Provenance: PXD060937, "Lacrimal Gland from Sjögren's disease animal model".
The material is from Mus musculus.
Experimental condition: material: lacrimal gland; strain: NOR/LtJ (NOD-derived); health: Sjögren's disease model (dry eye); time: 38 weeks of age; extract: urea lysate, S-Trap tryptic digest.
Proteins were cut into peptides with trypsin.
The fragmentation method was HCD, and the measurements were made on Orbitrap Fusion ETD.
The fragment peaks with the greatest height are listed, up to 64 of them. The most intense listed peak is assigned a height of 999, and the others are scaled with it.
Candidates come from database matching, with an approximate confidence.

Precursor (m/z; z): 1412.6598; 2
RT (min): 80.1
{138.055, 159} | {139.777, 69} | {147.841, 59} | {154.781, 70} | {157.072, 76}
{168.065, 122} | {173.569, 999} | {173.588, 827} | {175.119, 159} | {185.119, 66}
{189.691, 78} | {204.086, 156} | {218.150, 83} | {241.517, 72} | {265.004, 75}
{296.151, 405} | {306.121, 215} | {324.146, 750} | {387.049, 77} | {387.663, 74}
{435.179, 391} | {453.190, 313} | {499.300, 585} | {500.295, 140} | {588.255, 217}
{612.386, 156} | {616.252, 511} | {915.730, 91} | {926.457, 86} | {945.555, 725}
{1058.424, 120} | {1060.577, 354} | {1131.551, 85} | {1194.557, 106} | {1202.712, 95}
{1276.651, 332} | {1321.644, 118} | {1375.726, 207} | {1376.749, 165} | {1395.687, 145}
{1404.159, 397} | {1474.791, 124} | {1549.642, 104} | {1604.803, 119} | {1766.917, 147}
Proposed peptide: HWEYPSEEYEVVTDDGYILPINR
Probability: 0.99
Other possibilities: -
Chemical formula: C129H182N30O42
Share of listed intensity explained: 57%
Backbone bonds with an ion: 12 of 22
Order taken from the database: H1-W2, P5-E8, Y9-E10, T13-D14, G16-I18, P20-N22
Annotated peaks: 175.12 = y_1 | 296.15 = a_2 | 324.15 = b_2 | 435.18 = b_3-H2O | 453.19 = b_3 | 499.30 = y_4 | 588.26 = a_4 | 612.39 = y_5 | 616.25 = b_4 | 945.56 = y_8 | 1058.42 = b_8 | 1060.58 = y_9 | 1276.65 = y_11 | 1375.73 = y_12 | 1404.16 = precursor-NH3 2+ | 1474.79 = y_13 | 1766.92 = y_15